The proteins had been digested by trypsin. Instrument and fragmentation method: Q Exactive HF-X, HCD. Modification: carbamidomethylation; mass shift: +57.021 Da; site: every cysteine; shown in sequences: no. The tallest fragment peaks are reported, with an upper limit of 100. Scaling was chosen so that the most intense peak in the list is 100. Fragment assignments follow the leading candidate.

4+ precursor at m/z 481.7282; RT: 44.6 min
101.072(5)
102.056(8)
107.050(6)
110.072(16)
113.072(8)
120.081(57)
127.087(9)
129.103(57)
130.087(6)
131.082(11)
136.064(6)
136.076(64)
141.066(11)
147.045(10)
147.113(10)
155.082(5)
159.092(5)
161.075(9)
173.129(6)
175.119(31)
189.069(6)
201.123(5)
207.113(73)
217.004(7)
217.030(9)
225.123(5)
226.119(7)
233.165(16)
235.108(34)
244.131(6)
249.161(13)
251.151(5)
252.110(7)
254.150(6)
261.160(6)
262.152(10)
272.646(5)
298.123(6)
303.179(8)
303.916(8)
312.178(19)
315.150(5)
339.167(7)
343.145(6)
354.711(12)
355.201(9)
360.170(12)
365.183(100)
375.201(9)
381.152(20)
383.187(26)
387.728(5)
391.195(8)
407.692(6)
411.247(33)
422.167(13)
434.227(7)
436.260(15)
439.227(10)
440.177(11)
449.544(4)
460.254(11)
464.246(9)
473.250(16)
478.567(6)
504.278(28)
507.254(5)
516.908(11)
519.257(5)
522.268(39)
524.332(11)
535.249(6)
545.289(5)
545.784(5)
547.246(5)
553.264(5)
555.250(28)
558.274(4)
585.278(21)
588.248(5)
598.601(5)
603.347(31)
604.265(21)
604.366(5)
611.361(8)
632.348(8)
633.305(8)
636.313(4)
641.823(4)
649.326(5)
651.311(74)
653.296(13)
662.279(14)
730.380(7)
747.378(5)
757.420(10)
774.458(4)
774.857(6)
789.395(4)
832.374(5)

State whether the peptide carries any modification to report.
No modifications to list.

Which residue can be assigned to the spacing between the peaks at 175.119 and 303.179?
For a gap of 128.060, the match is glutamine (Q), with residue mass 128.059.

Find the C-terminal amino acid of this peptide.
That is arginine (R).

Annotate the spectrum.
ion	m/z
y1	175.12
y2	303.18
y4	547.25
y5	662.28
y10²⁺	653.30
y11³⁺	478.57
y12²⁺	774.86
y12³⁺	516.91
y13²⁺	832.37
y13³⁺	555.25
y14³⁺	604.27
b2	261.16
y9-NH3²⁺	588.25
a2	233.17
immonium Q	101.07
immonium E	102.06
immonium F	120.08

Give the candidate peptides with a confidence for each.
LFDDKLQNCKDDEQR
Confidence: almost certain

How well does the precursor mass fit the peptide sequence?
Computed m/z 481.7271, giving +2.3 ppm error.

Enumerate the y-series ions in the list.
y1, y2, y4, y5, y10, y11, y12, y13 and y14.